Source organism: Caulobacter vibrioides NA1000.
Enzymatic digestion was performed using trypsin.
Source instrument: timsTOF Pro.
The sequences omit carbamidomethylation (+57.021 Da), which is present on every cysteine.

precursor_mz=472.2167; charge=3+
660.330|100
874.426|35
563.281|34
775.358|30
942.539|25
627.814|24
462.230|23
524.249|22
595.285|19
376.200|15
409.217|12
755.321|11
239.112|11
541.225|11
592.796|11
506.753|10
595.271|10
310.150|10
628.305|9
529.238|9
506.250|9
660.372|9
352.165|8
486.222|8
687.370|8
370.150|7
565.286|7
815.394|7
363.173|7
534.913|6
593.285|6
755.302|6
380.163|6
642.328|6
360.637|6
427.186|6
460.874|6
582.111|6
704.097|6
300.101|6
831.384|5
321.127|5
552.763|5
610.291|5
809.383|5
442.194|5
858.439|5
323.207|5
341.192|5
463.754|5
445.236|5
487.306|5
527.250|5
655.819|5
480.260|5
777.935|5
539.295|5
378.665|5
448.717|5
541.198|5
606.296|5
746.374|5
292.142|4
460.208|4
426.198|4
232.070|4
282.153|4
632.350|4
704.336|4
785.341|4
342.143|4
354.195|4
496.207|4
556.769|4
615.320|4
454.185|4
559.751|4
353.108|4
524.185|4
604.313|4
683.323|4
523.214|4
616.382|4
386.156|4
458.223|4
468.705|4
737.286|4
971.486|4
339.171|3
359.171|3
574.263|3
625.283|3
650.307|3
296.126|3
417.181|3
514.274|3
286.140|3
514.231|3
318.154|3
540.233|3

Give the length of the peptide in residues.
Peptide length = 13 residues.

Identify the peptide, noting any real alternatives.
CAATHVDPTSAER (99%)

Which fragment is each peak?
462.23 (y4), 563.28 (y5), 660.33 (y6), 775.36 (y7), 874.43 (y8), 506.25 (y9++), 556.77 (y10++), 627.81 (y12++), 232.07 (b2), 541.23 (b5), 755.32 (b7), 642.33 (y6-H2O), 386.16 (b4-H2O), 523.21 (b5-H2O), 286.14 (internal PTS), 292.14 (internal ATH-H2O), 310.15 (internal ATH), 409.22 (internal ATHV), 486.22 (internal PTSAE), 506.75 (y9++ M+1)

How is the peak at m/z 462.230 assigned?
m/z 462.230 = y4; the last 4 residues (SAER), charge 1+.

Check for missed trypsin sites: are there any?
Zero.